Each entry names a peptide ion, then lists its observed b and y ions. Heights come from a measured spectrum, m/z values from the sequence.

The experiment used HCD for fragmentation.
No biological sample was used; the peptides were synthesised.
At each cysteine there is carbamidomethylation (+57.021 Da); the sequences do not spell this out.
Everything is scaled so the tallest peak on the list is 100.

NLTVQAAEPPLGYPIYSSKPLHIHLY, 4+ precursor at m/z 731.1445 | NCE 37
228.134 [84] b2; 295.165 [18] y2; 329.182 [58] b3; 428.250 [11] b4; 432.224 [100] y3; 446.756 [6] y7 2+
453.247 [12] y11 3+; 523.293 [7] y13 3+; 545.308 [20] y4; 556.309 [13] b5; 597.835 [6] y10 2+; 627.346 [38] b6
666.700 [4] y17 3+; 679.367 [17] y11 2+; 682.367 [27] y5; 698.383 [19] b7; 699.051 [16] y18 3+; 735.909 [7] y12 2+
784.435 [52] y13 2+; 795.451 [11] y6; 827.426 [19] b8; 865.967 [6] y14 2+; 892.504 [88] y7; 894.478 [15] y15 2+
951.020 [5] y16 2+; 999.546 [14] y17 2+; 1020.599 [10] y8; 1048.072 [37] y18 2+; 1107.631 [16] y9; 1191.637 [3] b12
1194.663 [28] y10; 1357.726 [35] y11; 1470.810 [9] y12; 1567.863 [48] y13; 1787.948 [6] y15

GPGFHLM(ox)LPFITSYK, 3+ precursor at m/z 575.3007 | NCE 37
147.113 [47] y1; 155.081 [28] b2; 212.103 [11] b3; 305.161 [5] b6 2+; 310.176 [60] y2; 378.679 [26] b7 2+
397.208 [66] y3; 428.234 [33] y7 2+; 435.221 [5] b8 2+; 483.747 [11] b9 2+; 496.230 [13] b5; 498.256 [100] y4
558.294 [10] y9 2+; 609.314 [21] b6; 611.340 [73] y5; 664.347 [11] b12 2+; 683.365 [10] y11 2+; 756.350 [44] b7
758.408 [64] y6; 785.410 [6] y13 2+; 855.461 [95] y7; 869.434 [26] b8; 968.545 [12] y8; 1113.555 [7] b10
1115.581 [7] y9; 1228.665 [7] y10

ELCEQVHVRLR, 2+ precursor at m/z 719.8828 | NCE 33
175.119 [100] y1; 243.134 [15] b2; 288.203 [27] y2; 340.719 [8] y5 2+; 390.254 [7] y6 2+; 403.165 [20] b3
444.304 [14] y3; 454.283 [65] y7 2+; 518.804 [13] y8 2+; 532.207 [8] b4; 543.373 [14] y4; 576.285 [6] b9 2+
598.819 [40] y9 2+; 632.827 [5] b10 2+; 655.362 [76] y10 2+; 660.266 [13] b5; 680.431 [28] y5; 759.334 [11] b6
779.500 [12] y6; 896.393 [14] b7; 907.558 [7] y7; 995.461 [8] b8; 1036.601 [5] y8; 1151.563 [15] b9
1264.647 [18] b10

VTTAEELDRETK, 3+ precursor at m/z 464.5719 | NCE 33
147.113 [35] y1; 201.123 [38] b2; 248.160 [35] y2; 381.211 [5] y6 2+; 445.733 [12] y7 2+; 510.254 [36] y8 2+
533.304 [20] y4; 545.772 [64] y9 2+; 596.296 [100] y10 2+; 631.293 [4] b6; 646.820 [54] y11 2+; 648.331 [23] y5
744.377 [5] b7; 761.415 [28] y6; 890.458 [33] y7; 1019.500 [37] y8; 1090.537 [21] y9

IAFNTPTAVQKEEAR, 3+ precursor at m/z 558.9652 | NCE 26
175.119 [2] y1; 185.128 [41] b2; 188.103 [2] y3 2+; 246.156 [2] y2; 332.197 [4] b3; 375.199 [2] y3
446.240 [2] b4; 504.241 [3] y4; 516.278 [4] y9 2+; 547.287 [2] b5; 564.804 [68] y10 2+; 615.328 [34] y11 2+
632.336 [3] y5; 672.349 [40] y12 2+; 715.370 [2] b13 2+; 745.388 [1] b7; 745.884 [100] y13 2+; 760.395 [9] y6
781.402 [50] y14 2+; 859.463 [4] y7; 930.500 [3] y8; 1031.548 [1] y9; 1128.601 [9] y10; 1229.648 [1] y11

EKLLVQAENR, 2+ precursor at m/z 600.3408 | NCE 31
175.119 [5] y1; 258.145 [22] b2; 289.162 [18] y2; 358.688 [1] y6 2+; 371.229 [49] b3; 415.230 [1] y7 2+
418.204 [8] y3; 471.772 [1] y8 2+; 484.313 [13] b4; 489.242 [26] y4; 535.819 [14] y9 2+; 617.300 [73] y5
711.440 [1] b6; 716.369 [100] y6; 782.477 [1] b7; 829.453 [89] y7; 911.520 [1] b8; 942.537 [83] y8
1025.563 [1] b9; 1070.632 [1] y9

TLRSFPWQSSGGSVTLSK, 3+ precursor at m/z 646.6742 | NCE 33
147.113 [10] y1; 234.145 [18] y2; 303.174 [5] b5 2+; 347.229 [9] y3; 351.700 [51] b6 2+; 371.240 [5] b3
444.740 [16] b7 2+; 448.277 [28] y4; 458.272 [9] b4; 508.769 [11] b8 2+; 547.345 [10] y5; 605.341 [100] b5
634.377 [10] y6; 691.398 [17] y7; 702.393 [10] b6; 748.420 [44] y8; 835.452 [30] y9; 888.473 [63] b7
922.484 [71] y10; 1016.531 [18] b8; 1050.543 [11] y11

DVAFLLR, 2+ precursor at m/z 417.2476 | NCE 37
175.119 [59] y1; 215.103 [48] b2; 274.681 [1] y4 2+; 286.140 [6] b3; 288.203 [17] y2; 401.287 [30] y3
548.355 [39] y4; 619.393 [100] y5; 718.461 [1] y6

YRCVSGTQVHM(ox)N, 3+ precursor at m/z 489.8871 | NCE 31
133.061 [36] y1; 240.605 [20] b3 2+; 280.096 [60] y2; 290.139 [11] b4 2+; 320.172 [24] b2; 333.655 [49] b5 2+
362.166 [16] b6 2+; 412.690 [26] b7 2+; 417.155 [88] y3; 480.202 [65] b3; 516.224 [100] y4; 579.271 [65] b4
644.282 [64] y5; 666.303 [53] b5; 723.324 [72] b6; 745.330 [20] y6; 802.351 [35] y7; 824.372 [22] b7
889.383 [14] y8; 952.431 [15] b8

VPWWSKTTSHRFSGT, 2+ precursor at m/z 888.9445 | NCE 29
197.128 [18] b2; 383.208 [16] b3; 537.274 [5] b9 2+; 567.289 [7] y5; 569.287 [9] b4; 604.805 [5] y11 2+
656.319 [4] b5; 683.854 [5] b11 2+; 697.844 [24] y12 2+; 704.347 [6] y6; 757.389 [7] b12 2+; 784.414 [6] b6
790.884 [28] y13 2+; 791.379 [26] y7; 800.905 [5] b13 2+; 829.415 [6] b14 2+; 839.410 [100] y14 2+; 892.427 [16] y8
993.475 [35] y9; 1121.570 [16] y10; 1208.602 [46] y11; 1394.681 [25] y12; 1580.760 [17] y13

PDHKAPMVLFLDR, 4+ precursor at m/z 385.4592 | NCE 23
175.119 [16] y1; 202.119 [5] y3 2+; 213.087 [3] b2; 239.624 [1] b4 2+; 259.795 [1] b7 3+; 275.143 [1] b5 2+
275.653 [16] y4 2+; 290.146 [32] y2; 292.818 [1] b8 3+; 323.669 [2] b6 2+; 330.513 [1] b9 3+; 332.195 [4] y5 2+
350.146 [2] b3; 389.189 [26] b7 2+; 403.230 [83] y3; 438.723 [100] b8 2+; 478.241 [1] b4; 481.259 [19] y12 3+
495.265 [46] b9 2+; 495.776 [26] y8 2+; 549.278 [4] b5; 550.298 [85] y4; 568.800 [8] b10 2+; 646.331 [1] b6
663.382 [10] y5; 762.451 [1] y6; 777.371 [3] b7; 876.440 [3] b8; 989.524 [1] b9; 990.544 [1] y8

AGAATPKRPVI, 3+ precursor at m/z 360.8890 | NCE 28
129.066 [13] b2; 132.102 [1] y1; 200.103 [13] b3; 231.170 [1] y2; 271.140 [1] b4; 306.713 [1] y5 2+
328.223 [2] y3; 355.240 [27] y6 2+; 405.763 [16] y7 2+; 441.282 [6] y8 2+; 475.283 [1] b10 2+; 476.801 [20] y9 2+
484.324 [3] y4; 505.311 [100] y10 2+; 612.419 [3] y5; 709.472 [46] y6; 810.520 [5] y7; 881.557 [3] y8